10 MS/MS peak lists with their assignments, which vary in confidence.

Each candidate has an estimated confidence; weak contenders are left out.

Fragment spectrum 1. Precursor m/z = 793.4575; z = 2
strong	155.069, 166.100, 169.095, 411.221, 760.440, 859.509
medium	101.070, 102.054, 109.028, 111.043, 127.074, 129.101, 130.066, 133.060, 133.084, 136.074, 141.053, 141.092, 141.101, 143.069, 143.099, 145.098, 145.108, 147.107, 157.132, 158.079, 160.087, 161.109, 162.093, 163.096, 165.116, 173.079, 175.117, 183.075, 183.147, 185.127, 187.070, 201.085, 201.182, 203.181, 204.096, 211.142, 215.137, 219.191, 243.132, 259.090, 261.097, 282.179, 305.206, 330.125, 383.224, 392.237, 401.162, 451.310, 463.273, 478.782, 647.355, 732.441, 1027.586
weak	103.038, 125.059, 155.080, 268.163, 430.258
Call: [+304.2054]-SAPSIVPALELAN
Confidence in the match: 99%
Not ruled out: -
Modifications: an iTRAQ 8-plex tag on the N-terminus; Precursor mass error: -1.6 ppm; Share of listed intensity explained: 24%; Backbone bonds with an ion: 8 of 12; Neutral mass: 1584.900 Da; Specificity: one end was not made by the enzyme
Peak labels: 133.060 is y1, 204.096 is y2, 392.237 is b1, 463.273 is b2, 647.355 is b4, 760.440 is b5, 859.509 is b6, 1027.586 is b8, 187.070 is y2-NH3, 732.441 is a5, 102.054 is imm E, 305.206 is tag ion

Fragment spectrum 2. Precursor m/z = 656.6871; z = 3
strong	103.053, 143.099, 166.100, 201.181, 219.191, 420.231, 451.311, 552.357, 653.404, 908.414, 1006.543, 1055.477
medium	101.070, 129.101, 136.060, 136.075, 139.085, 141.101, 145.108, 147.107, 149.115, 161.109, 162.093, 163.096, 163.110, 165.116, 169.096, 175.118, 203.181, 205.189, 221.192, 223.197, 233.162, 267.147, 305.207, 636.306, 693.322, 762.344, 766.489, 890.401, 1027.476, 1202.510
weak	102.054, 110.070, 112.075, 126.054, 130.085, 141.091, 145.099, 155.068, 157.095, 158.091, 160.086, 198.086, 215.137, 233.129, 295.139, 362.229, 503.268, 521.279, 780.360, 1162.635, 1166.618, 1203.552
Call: [+304.2054]-DTN[+0.9840]GSQFFITTK[+304.2054]
Confidence in the match: 99%
Not ruled out: -
Modifications: an iTRAQ 8-plex tag on the N-terminus, deamidation on N3 and an iTRAQ 8-plex tag on K12; Precursor mass error: -3.4 ppm; Share of listed intensity explained: 39%; Backbone bonds with an ion: 11 of 11; Neutral mass: 1967.039 Da
Peak labels: 451.311 is y1, 552.357 is y2, 653.404 is y3, 766.489 is y4, 420.231 is b1, 521.279 is b2, 636.306 is b3, 693.322 is b4, 780.360 is b5, 908.414 is b6, 1055.477 is b7, 503.268 is b2-H2O, 762.344 is b5-H2O, 890.401 is b6-H2O, 1027.476 is a7, 101.070 is imm Q, 305.207 is tag ion

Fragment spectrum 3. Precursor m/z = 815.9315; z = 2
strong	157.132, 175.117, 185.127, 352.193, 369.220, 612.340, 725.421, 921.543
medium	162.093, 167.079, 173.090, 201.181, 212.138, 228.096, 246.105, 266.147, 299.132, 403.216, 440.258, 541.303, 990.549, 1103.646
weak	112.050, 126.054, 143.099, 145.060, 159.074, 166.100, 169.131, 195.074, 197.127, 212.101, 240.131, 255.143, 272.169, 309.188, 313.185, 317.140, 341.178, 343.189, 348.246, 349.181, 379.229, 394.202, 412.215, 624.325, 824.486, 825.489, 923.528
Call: unidentified
Neutral mass: 1629.848 Da

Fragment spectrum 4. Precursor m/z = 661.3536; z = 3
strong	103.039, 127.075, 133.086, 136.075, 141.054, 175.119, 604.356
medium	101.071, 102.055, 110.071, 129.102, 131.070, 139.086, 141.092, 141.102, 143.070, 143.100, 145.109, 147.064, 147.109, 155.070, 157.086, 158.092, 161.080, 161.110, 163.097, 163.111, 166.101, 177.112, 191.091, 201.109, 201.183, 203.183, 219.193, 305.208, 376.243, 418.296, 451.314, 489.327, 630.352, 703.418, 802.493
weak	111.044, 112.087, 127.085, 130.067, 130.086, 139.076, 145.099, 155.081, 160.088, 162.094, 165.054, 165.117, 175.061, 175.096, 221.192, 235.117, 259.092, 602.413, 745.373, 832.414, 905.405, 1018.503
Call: [+304.2054]-IADVVYNASN[+0.9840]NELVR
Confidence in the match: 85%
Not ruled out: -
Modifications: an iTRAQ 8-plex tag on the N-terminus and deamidation on N10; Precursor mass error: -1.7 ppm; Share of listed intensity explained: 26%; Backbone bonds with an ion: 9 of 14; Neutral mass: 1981.039 Da
Peak labels: 175.119 is y1, 630.352 is y5, 745.373 is y6, 832.414 is y7, 418.296 is b1, 489.327 is b2, 604.356 is b3, 703.418 is b4, 802.493 is b5, 158.092 is y1-NH3, 102.055 is imm E, 112.087 is imm R-NH3, 136.075 is imm Y, 305.208 is tag ion

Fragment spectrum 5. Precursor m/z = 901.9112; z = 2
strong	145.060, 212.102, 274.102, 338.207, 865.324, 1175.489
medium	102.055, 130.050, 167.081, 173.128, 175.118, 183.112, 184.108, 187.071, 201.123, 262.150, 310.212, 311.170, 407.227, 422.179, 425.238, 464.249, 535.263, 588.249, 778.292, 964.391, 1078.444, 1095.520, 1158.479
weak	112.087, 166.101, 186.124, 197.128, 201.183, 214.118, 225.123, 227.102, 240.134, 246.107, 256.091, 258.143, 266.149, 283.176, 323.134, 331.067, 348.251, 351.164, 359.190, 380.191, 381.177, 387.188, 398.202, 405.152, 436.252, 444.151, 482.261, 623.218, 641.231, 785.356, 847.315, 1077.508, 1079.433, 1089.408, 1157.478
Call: [+304.2054]-HGEPNVSY[+79.9663]IC[+57.0215]SR
Confidence in the match: 99%
Not ruled out: -
Modifications: an iTRAQ 8-plex tag on the N-terminus, phosphorylation on Y8 and carbamidomethylation on C10; Precursor mass error: -2.6 ppm; Share of listed intensity explained: 41%; Backbone bonds with an ion: 9 of 11; Neutral mass: 1801.808 Da; Specificity: one end was not made by the enzyme
Peak labels: 175.118 is y1, 262.150 is y2, 422.179 is y3, 535.263 is y4, 778.292 is y5, 865.324 is y6, 964.391 is y7, 1078.444 is y8, 1175.489 is y9, 588.249 is y9 2+, 405.152 is y3-NH3, 847.315 is y6-H2O, 1157.478 is y9-H2O, 311.170 is internal-PNV, 398.202 is internal-PNVS, 444.151 is internal-SY[+79.9663]I, 641.231 is internal-PNVSY[+79.9663], 102.055 is imm E, 112.087 is imm R-NH3

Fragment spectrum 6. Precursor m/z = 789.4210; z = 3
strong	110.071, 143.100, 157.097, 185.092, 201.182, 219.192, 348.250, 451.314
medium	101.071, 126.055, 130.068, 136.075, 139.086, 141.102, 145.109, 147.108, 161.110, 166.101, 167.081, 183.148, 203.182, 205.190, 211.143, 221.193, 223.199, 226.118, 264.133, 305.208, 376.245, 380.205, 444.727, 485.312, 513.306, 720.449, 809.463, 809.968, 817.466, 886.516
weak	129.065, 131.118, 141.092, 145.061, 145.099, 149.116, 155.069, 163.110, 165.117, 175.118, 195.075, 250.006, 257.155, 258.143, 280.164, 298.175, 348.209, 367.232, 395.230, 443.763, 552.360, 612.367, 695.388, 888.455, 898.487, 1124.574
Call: [+304.2054]-AHVM[+15.9949]EIQLN[+0.9840]GGSIEDK[+304.2054]
Confidence in the match: 40%
Not ruled out: -
Neutral mass: 2365.241 Da
Peak labels: 451.314 is y1, 695.388 is y3, 1124.574 is y8, 376.245 is b1, 513.306 is b2, 257.155 is b2 2+, 612.367 is b3, 380.205 is b4 2+, 888.455 is b5, 444.727 is b5 2+, 348.250 is a1, 485.312 is a2, 258.143 is internal-GSI, 101.071 is imm Q, 110.071 is imm H, 305.208 is tag ion

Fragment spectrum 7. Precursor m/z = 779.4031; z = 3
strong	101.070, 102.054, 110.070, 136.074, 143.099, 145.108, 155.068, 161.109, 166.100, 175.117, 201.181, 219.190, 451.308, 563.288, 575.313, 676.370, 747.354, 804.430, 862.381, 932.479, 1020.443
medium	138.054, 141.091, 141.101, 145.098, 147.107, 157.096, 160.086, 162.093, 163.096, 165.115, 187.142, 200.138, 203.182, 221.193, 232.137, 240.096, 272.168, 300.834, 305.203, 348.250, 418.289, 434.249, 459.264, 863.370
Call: [+304.2054]-EEIQQVATLSAN[+0.9840]GDTEIGR
Confidence in the match: 90%
Not ruled out: -
Modifications: an iTRAQ 8-plex tag on the N-terminus and deamidation on N12; Precursor mass error: +2.8 ppm; Share of listed intensity explained: 42%; Backbone bonds with an ion: 11 of 18; Neutral mass: 2335.187 Da
Peak labels: 175.117 is y1, 232.137 is y2, 575.313 is y5, 747.354 is y7, 862.381 is y8, 1020.443 is y10, 434.249 is b1, 563.288 is b2, 676.370 is b3, 804.430 is b4, 932.479 is b5, 101.070 is imm Q, 102.054 is imm E

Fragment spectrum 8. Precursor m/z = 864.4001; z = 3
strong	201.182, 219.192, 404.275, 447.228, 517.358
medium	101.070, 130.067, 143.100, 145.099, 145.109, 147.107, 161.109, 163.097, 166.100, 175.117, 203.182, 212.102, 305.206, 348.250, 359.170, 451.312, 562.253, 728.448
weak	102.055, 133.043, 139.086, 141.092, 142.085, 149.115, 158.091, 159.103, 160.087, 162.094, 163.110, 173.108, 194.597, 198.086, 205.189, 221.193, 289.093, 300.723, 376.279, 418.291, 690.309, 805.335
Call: [+304.2054]-VIPNFM[+15.9949]C[+57.0215]QGGDFTNQN[+0.9840]GTGGR
Confidence in the match: 60%
Not ruled out: -
Neutral mass: 2590.178 Da
Peak labels: 175.117 is y1, 447.228 is y5, 562.253 is y6, 690.309 is y7, 404.275 is b1, 517.358 is b2, 728.448 is b4, 158.091 is y1-NH3, 376.279 is a1, 359.170 is internal-PNF, 101.070 is imm Q, 133.043 is imm C(cam)

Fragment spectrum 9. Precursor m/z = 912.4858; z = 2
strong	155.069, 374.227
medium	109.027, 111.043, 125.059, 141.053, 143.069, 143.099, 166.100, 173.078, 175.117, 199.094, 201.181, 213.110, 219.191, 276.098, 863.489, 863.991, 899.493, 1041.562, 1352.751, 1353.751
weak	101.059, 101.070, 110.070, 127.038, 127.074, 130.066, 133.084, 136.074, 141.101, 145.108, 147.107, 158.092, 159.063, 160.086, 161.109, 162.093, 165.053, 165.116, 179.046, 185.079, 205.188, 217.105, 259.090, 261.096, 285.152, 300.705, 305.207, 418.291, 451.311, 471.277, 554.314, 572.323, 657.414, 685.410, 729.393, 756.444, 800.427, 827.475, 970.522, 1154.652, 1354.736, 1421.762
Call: [+304.2054]-S[+79.9663]PTIAAVAAAAAAAAGR
Confidence in the match: 99%
Not ruled out: -
Modifications: an iTRAQ 8-plex tag on the N-terminus and phosphorylation on S1; Precursor mass error: -2.1 ppm; Share of listed intensity explained: 23%; Backbone bonds with an ion: 7 of 16; Neutral mass: 1822.957 Da; Specificity: one end was not made by the enzyme
Peak labels: 175.117 is y1, 729.393 is y9, 800.427 is y10, 899.493 is y11, 1041.562 is y13, 1154.652 is y14, 1352.751 is y16, 158.092 is y1-NH3, 471.277 is b2-H3PO4, 572.323 is b3-H3PO4, 685.410 is b4-H3PO4, 756.444 is b5-H3PO4, 863.489 is precursor-H3PO4 2+, 305.207 is tag ion, 863.991 is precursor-H3PO4 2+ isotope, 1353.751 is y16 isotope

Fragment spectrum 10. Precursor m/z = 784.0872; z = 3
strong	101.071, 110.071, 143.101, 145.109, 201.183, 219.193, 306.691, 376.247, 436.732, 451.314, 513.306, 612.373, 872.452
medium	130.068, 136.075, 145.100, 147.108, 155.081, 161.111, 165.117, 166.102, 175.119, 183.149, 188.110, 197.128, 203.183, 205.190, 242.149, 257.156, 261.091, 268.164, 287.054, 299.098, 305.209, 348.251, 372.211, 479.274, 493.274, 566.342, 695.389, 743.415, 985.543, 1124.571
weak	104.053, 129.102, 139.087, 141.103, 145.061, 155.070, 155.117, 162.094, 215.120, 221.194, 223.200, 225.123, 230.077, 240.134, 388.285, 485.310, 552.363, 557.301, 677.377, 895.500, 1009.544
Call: [+304.2054]-AHVMEIQLN[+0.9840]GGSIEDK[+304.2054]
Confidence in the match: 90%
Not ruled out: -
Modifications: an iTRAQ 8-plex tag on the N-terminus, deamidation on N9 and an iTRAQ 8-plex tag on K16; Precursor mass error: -2.6 ppm; Share of listed intensity explained: 59%; Backbone bonds with an ion: 13 of 15; Neutral mass: 2349.240 Da
Peak labels: 451.314 is y1, 566.342 is y2, 695.389 is y3, 895.500 is y5, 1009.544 is y7, 1124.571 is y8, 376.247 is b1, 513.306 is b2, 257.156 is b2 2+, 612.373 is b3, 306.691 is b3 2+, 743.415 is b4, 372.211 is b4 2+, 872.452 is b5, 436.732 is b5 2+, 985.543 is b6, 493.274 is b6 2+, 557.301 is b7 2+, 677.377 is y3-H2O, 348.251 is a1, 485.310 is a2, 145.061 is internal-GS, 230.077 is internal-N[+0.9840]GG, 242.149 is internal-IQ, 261.091 is internal-ME, 101.071 is imm Q, 104.053 is imm M, 110.071 is imm H, 305.209 is tag ion

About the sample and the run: Derived from Drosophila melanogaster. Sample conditions: material: male reproductive system (testis, accessory gland, ejaculatory duct, ejaculatory bulb); extract: TiO2 phosphopeptide enrichment; mixed conditions: Wolbachia wMel-infected and uninfected males, 3 replicates each. The digest was prepared with trypsin. Instrument = Q Exactive HF; fragmentation = HCD.